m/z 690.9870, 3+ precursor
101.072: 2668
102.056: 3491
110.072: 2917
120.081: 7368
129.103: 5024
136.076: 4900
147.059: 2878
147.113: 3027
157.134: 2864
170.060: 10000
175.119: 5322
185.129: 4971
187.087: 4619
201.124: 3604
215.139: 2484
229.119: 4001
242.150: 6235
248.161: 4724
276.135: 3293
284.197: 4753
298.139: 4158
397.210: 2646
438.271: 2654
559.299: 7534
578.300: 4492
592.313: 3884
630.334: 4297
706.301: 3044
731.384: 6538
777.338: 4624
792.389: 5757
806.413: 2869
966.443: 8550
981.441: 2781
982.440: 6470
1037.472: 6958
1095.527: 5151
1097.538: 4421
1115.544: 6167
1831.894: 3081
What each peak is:
966.443,y(8)
120.081,immonium F
1037.472,y(9)
792.389,y(7)
129.103,y(1)-H2O
248.161,y(2)
578.300,y(5)
298.139,b(3)-H2O
229.119,b(2)
201.124,a(2)
102.056,immonium E
147.113,y(1)
101.072,immonium Q
397.210,b(4)-H2O
Putative peptide: IDSVFQQSEAC[+71.0371]DVC[+57.0215]AVTK, probability 40%; or another sequence or form, probability 60%
Neutral mass: 2069.939 Da

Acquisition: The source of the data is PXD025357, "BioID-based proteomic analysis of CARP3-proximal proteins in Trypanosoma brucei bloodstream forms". Species of origin: Trypanosoma brucei. The sample: material: cells; time: bloodstream form. enzyme=trypsin. Tandem mass spectra were obtained on Q Exactive. Charge deconvolution was applied to those fragments whose charge was readable.